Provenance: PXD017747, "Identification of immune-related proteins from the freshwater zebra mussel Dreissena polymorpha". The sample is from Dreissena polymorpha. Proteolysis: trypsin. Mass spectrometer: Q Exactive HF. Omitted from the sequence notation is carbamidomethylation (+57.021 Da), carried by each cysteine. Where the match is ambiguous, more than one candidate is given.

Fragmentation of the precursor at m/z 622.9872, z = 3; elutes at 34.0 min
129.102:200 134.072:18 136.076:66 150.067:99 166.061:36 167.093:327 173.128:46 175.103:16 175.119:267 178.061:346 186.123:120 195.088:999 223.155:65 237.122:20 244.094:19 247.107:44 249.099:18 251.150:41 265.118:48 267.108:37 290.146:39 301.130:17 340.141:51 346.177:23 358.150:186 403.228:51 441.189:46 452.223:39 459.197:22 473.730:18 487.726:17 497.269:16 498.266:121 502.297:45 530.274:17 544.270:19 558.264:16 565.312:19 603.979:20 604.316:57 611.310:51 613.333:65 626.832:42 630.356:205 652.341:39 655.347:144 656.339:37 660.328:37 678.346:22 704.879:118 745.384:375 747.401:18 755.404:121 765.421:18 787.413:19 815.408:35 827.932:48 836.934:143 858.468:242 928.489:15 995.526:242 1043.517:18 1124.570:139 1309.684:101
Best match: GHYTVGKEHIDQVLDR
Probability correct: 99%
Calculated mass: 1865.9384 Da; Mass error: +0.7 ppm; Intensity explained: 79%; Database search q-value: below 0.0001; Protein's organism: Dreissena polymorpha; Neutral mass: 1865.940 Da; Order not fixed by the main ion series: none
Ions assigned:
m/z 175.119: y1
m/z 290.146: y2
m/z 403.228: y3
m/z 502.297: y4
m/z 630.356: y5
m/z 745.384: y6
m/z 858.468: y7
m/z 995.526: y8
m/z 498.266: y8^2
m/z 1124.570: y9
m/z 626.832: y10^2
m/z 1309.684: y11
m/z 655.347: y11^2
m/z 704.879: y12^2
m/z 755.404: y13^2
m/z 836.934: y14^2
m/z 603.979: y15^3
m/z 195.088: b2
m/z 358.150: b3
m/z 459.197: b4
m/z 558.264: b5
m/z 613.333: y5-NH3
m/z 827.932: y14-H2O^2
m/z 340.141: b3-H2O
m/z 441.189: b4-H2O
m/z 167.093: a2
m/z 530.274: a5
m/z 186.123: int GK
m/z 223.155: int HI-CO
m/z 237.122: int YT-CO
m/z 244.094: int DQ
m/z 247.107: int YT-H2O
m/z 249.099: int EH-H2O
m/z 251.150: int HI
m/z 265.118: int YT
m/z 267.108: int EH
m/z 301.130: int HY
m/z 452.223: int GKEH
m/z 136.076: Y immonium